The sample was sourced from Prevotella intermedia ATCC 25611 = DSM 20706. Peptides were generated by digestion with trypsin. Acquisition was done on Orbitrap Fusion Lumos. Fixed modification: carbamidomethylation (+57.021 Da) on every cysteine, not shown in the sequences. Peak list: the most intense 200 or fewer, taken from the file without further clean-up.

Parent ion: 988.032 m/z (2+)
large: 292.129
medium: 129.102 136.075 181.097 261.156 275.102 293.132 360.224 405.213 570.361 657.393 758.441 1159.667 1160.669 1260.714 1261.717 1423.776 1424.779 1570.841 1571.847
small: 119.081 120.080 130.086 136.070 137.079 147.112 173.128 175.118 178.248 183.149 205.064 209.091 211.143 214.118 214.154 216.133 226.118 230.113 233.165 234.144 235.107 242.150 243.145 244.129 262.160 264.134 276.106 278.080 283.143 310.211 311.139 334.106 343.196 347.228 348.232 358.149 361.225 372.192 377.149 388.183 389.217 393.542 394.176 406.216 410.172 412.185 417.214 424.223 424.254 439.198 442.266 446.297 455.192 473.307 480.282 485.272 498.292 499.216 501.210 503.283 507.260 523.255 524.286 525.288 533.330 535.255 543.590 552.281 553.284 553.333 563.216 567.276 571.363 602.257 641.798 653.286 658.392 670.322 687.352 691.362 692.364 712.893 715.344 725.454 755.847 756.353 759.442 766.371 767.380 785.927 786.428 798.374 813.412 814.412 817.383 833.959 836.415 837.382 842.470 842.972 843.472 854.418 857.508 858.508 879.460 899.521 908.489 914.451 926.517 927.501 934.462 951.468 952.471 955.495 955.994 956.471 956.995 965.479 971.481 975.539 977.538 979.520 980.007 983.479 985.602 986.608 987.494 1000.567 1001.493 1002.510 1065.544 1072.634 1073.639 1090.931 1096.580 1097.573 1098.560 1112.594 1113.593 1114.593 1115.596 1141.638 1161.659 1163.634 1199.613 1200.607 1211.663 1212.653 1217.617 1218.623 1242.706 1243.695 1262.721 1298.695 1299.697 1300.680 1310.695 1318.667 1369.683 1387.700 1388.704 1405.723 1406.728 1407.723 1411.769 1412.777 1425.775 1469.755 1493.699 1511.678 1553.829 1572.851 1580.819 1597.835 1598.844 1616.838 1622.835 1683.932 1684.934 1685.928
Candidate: YQIFYTSSKVTSPIVNK, probability 0.99
Mods: none
Share of listed intensity explained: 69%
Bonds covered: 15 of 16
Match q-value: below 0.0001
Precursor neutral mass: 1974.049 Da
Order not fixed by the main ion series: Y1-Q2
What each peak is: 120.080: immonium F, 129.102: y1-H2O, 130.086: y1-NH3, 136.075: immonium Y, 137.079: immonium Y iso1, 147.112: y1, 183.149: int(PI-CO), 211.143: int(PI), 214.118: int(VN), 214.154: int(QI-CO), 216.133: int(SK), 242.150: int(QI), 243.145: y2-H2O, 244.129: y2-NH3, 261.156: y2, 262.160: y2 iso1, 264.134: a2, 275.102: b2-NH3, 276.106: b2-NH3 iso1, 283.143: int(FY-CO), 292.129: b2, 293.132: b2 iso1, 310.211: int(PIV), 311.139: int(FY), 343.196: y3-NH3, 360.224: y3, 361.225: y3 iso1, 388.183: b3-NH3, 389.217: int(QIF), 394.176: int(FYT-H2O), 405.213: b3, 406.216: b3 iso1, 412.185: int(FYT), 424.223: int(IFY), 424.254: int(PIVN), 473.307: y4, 499.216: int(FYTS), 524.286: a4, 525.288: a4 iso1, 535.255: b4-NH3, 552.281: b4, 553.284: b4 iso1, 553.333: y5-NH3, 570.361: y5, 571.363: y5 iso1, 657.393: y6, 658.392: y6 iso1, 687.352: a5, 715.344: b5, 758.441: y7, 759.442: y7 iso1, 785.927: y14++, 786.428: y14++ iso1, 798.374: b6-H2O, 833.959: y15-NH3++, 842.470: y15++, 842.972: y15++ iso1, 843.472: y15++ iso2, 857.508: y8, 858.508: y8 iso1, 979.520: precursor-NH3++, 985.602: y9, 986.608: y9 iso1, 1072.634: y10, 1073.639: y10 iso1, 1159.667: y11, 1160.669: y11 iso1, 1199.613: b10-H2O, 1200.607: b10-H2O iso1, 1217.617: b10, 1218.623: b10 iso1, 1242.706: y12-H2O, 1243.695: y12-NH3, 1260.714: y12, 1261.717: y12 iso1, 1262.721: y12 iso2, 1318.667: b11, 1387.700: b12-H2O, 1388.704: b12-H2O iso1, 1423.776: y13, 1424.779: y13 iso1, 1425.775: y13 iso2, 1553.829: y14-NH3, 1570.841: y14, 1571.847: y14 iso1, 1572.851: y14 iso2, 1597.835: b14-H2O, 1598.844: b14-H2O iso1, 1683.932: y15, 1684.934: y15 iso1, 1685.928: y15 iso2